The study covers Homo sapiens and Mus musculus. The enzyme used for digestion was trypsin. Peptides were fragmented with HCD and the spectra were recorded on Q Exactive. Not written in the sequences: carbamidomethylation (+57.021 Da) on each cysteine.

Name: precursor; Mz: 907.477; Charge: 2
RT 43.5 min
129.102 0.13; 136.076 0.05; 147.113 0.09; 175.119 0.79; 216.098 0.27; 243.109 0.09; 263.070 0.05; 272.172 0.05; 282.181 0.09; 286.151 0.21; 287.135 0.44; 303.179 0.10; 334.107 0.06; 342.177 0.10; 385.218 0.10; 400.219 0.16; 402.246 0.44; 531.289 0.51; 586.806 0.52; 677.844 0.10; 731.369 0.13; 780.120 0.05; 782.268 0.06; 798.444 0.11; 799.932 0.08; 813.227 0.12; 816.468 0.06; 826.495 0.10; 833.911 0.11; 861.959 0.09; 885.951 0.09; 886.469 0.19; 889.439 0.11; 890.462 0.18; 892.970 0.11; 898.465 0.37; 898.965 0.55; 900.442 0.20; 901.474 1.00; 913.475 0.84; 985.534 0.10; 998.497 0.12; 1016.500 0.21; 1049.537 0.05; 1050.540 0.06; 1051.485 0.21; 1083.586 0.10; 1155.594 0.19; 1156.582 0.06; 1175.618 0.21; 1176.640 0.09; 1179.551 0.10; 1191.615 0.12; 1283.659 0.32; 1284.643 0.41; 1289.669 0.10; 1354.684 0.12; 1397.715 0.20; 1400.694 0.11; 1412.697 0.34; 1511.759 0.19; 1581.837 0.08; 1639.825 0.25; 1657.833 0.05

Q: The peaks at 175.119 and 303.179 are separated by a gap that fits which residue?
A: The step is 128.060; glutamine (Q) has residue mass 128.059 and matches it.

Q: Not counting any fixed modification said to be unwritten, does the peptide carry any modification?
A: No, there is none to report.

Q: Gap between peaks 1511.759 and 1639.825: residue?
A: The match is glutamine (Q): gap 128.066, residue mass 128.059.

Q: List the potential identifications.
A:
1) SQALLERDGLAEEVQR, near certain, 99%

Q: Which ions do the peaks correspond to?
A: 901.474 -> y8; 913.475 -> b8; 175.119 -> y1; 898.965 -> p-NH3^2+; 586.806 -> y10^2+; 531.289 -> y4; 402.246 -> y3; 287.135 -> b3; 898.465 -> p-H2O^2+; 1412.697 -> b13; 1283.659 -> b12; 216.098 -> b2; 1639.825 -> b15; 1016.500 -> y9; 286.151 -> y2-NH3; 1397.715 -> y12-NH3; 1511.759 -> b14; 400.219 -> b4; 731.369 -> y6; 998.497 -> y9-H2O; 798.444 -> b7; 385.218 -> y3-NH3; 303.179 -> y2; 1083.586 -> b10; 799.932 -> y14^2+; 1581.837 -> y14-NH3

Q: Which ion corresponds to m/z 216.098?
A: You are looking at b2 at m/z 216.098, which corresponds to the first 2 residues (SQ), charge 1+.